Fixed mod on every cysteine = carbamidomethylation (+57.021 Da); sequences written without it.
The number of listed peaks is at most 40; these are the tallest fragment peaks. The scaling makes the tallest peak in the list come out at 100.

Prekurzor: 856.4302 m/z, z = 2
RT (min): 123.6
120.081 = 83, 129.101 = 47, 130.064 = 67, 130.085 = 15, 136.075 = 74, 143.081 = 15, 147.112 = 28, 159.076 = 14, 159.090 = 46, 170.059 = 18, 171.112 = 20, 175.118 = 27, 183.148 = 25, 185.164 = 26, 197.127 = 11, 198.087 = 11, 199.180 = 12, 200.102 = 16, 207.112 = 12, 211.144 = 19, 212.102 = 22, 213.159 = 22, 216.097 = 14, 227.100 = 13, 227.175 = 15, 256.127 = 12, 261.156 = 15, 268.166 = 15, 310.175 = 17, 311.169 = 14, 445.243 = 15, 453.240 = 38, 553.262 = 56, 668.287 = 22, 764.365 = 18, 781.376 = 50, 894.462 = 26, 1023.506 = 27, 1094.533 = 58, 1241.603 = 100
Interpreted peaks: 147.112 [y1], 310.175 [y2], 553.262 [y5], 668.287 [y6], 781.376 [y7], 894.462 [y8], 1023.506 [y9], 1094.533 [y10], 1241.603 [y11], 143.081 [b2], 200.102 [b3], 129.101 [y1-H2O], 130.085 [y1-NH3], 453.240 [b6-H2O], 159.076 [int. GT], 171.112 [int. GL], 198.087 [int. GTG-H2O], 199.180 [int. IL-CO], 216.097 [int. GTG], 227.175 [int. IL], 120.081 [imm. F], 136.075 [imm. Y]
Likeliest peptide: AAGTGLFAEILDGDAYK (prob. 0.99)
Molecular formula: C77H118N18O26; Intensity explained: 66%; Backbone bonds with an ion: 11 of 16; Source protein: NADP-dependent glyceraldehyde-3-phosphate dehydrogenase (ALDH11A1, I1JGN1); Position in protein: 2-18; Taxon: Glycine max; Precursor neutral mass: 1710.846 Da; Residues the ladder does not order: T4-L6, G13-A15

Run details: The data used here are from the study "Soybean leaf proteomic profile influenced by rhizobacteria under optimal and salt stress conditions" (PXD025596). Derived from Glycine max. Recorded for this sample: material: leaf; setting: growth chamber, vermiculite; time: 28 days after planting. Digestion of the proteins employed trypsin. Acquisition was done on Q Exactive HF.